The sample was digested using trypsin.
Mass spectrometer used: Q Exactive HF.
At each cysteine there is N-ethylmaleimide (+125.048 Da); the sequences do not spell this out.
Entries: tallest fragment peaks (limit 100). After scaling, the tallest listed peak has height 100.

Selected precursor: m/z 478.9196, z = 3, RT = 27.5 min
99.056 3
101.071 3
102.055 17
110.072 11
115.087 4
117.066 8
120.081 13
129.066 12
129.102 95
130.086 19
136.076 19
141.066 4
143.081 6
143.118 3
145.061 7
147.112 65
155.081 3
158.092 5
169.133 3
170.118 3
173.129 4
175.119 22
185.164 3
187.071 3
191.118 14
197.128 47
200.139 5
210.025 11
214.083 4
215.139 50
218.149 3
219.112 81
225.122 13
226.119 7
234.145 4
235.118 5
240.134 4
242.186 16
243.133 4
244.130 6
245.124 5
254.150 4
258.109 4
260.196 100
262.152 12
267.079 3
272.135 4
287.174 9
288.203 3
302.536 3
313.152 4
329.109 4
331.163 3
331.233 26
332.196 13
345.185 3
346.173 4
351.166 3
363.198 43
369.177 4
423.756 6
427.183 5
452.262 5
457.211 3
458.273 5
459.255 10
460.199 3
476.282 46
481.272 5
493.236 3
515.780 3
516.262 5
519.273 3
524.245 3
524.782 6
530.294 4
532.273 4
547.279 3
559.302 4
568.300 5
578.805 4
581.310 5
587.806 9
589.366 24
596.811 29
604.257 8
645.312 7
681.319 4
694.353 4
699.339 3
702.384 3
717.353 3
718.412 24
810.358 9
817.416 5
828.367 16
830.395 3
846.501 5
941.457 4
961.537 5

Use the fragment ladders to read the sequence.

Precursor record: m/z 478.9196 | charge 3+ | neutral mass 1433.737 Da.

y series, C-terminal residue first, counted from water plus a proton (19.018):
y1 175.119: +156.101 = R
y2 262.152: +87.033 = S
y3 363.198: +101.046 = T
y4 476.282: +113.084 = L/I
y5 589.366: +113.084 = L/I
y6 718.412: +129.046 = E
y7 846.501: +128.089 = K
y8 961.537: +115.036 = D
Mass difference, last y ion to MH+: 473.21 = a gap, not read here

Beginning at a proton (1.007), read the b ions from the N-terminus:
b2 243.133: +242.126 = tentatively E + L/I, or K + N, order unknown
b(n) 717.353: +474.220 = a gap, not read here

Across the two ladders, b 243.133 to the complement of y 961.537: 231.08 = a gap, not read here

Combined: [242.126 Da][231.08 Da]DKELLTSR. These steps give only the mass of each gap. Read L as L or I.

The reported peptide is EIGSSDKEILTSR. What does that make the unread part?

Gap 242.126 -> EI (242.127)
Gap 231.08 -> GSS (231.086)
The peptide's calculated mass is 1433.736 Da.

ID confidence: 99%
Peak identities: 102.055 a1 | 158.092 y1-NH3 | 175.119 y1 | 215.139 a2 | 225.122 b2-H2O | 243.133 b2 | 245.124 y2-NH3 | 262.152 y2 | 313.152 internal-SDK-H2O | 331.163 internal-SDK | 345.185 y3-H2O | 346.173 y3-NH3 | 363.198 y3 | 369.177 b4-H2O | 423.756 y7++ | 458.273 y4-H2O | 459.255 y4-NH3 | 476.282 y4 | 481.272 y8++ | 515.780 y9-H2O++ | 516.262 y9-NH3++ | 524.782 y9++ | 559.302 y10-H2O++ | 568.300 y10++ | 587.806 y11-H2O++ | 589.366 y5 | 596.811 y11++ | 699.339 b7-H2O | 717.353 b7 | 718.412 y6 | 828.367 b8-H2O | 846.501 y7 | 941.457 b9-H2O | 961.537 y8